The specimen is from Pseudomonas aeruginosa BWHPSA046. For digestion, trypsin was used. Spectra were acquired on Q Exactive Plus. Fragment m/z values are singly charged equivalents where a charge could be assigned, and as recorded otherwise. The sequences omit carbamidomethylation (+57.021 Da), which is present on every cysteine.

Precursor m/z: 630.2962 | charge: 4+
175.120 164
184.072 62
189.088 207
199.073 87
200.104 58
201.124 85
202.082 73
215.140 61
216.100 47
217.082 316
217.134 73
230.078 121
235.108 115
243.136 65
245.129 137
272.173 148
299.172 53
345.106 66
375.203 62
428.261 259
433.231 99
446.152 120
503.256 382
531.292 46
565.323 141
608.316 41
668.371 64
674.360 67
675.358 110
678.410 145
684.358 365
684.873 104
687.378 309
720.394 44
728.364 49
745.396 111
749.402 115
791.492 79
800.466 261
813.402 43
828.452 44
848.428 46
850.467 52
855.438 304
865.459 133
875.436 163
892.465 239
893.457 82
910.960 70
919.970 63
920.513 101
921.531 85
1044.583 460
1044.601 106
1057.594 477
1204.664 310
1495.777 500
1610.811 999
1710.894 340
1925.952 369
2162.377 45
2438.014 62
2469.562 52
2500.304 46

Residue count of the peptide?
22 amino acid residues.

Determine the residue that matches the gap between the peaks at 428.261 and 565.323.
The separation is 137.062, consistent with histidine (H) at residue mass 137.059.

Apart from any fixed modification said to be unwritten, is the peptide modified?
Negative.

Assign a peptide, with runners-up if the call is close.
TDNDFSEVDGAYFHEILHGVPR
Match confidence: confident
Next best: none found

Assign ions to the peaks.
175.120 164 y1+
184.072 62 ?
189.088 207 a2+
199.073 87 b2-H2O+
200.104 58 ?
201.124 85 ?
202.082 73 int(DN-CO)
215.140 61 int(EI-CO)
216.100 47 ?
217.082 316 b2+
217.134 73 ?
230.078 121 int(DN)
235.108 115 int(FS)
243.136 65 int(EI)
245.129 137 ?
272.173 148 y2+
299.172 53 ?
345.106 66 int(DND)
375.203 62 ?
428.261 259 y4+
433.231 99 ?
446.152 120 b4+
503.256 382 ?
531.292 46 ?
565.323 141 y5+
608.316 41 ?
668.371 64 ?
674.360 67 ?
675.358 110 y11-H2O++
678.410 145 y6+
684.358 365 y11++
684.873 104 ?
687.378 309 ?
720.394 44 ?
728.364 49 ?
745.396 111 ?
749.402 115 ?
791.492 79 y7+
800.466 261 ?
813.402 43 ?
828.452 44 ?
848.428 46 ?
850.467 52 ?
855.438 304 y15++
865.459 133 ?
875.436 163 ?
892.465 239 ?
893.457 82 ?
910.960 70 y16-H2O++
919.970 63 y16++
920.513 101 ?
921.531 85 ?
1044.583 460 ?
1044.601 106 ?
1057.594 477 y9+
1204.664 310 y10+
1495.777 500 y13+
1610.811 999 y14+
1710.894 340 ?
1925.952 369 y17+
2162.377 45 ?
2438.014 62 ?
2469.562 52 ?
2500.304 46 ?

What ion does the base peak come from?
m/z 1610.811 is y14+: the last 14 residues (DGAYFHEILHGVPR), charge 1+.

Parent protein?
Transcription antitermination protein NusB (nusB, Q9HWX6), residues 51 to 72.

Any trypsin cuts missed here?
No missed cleavages.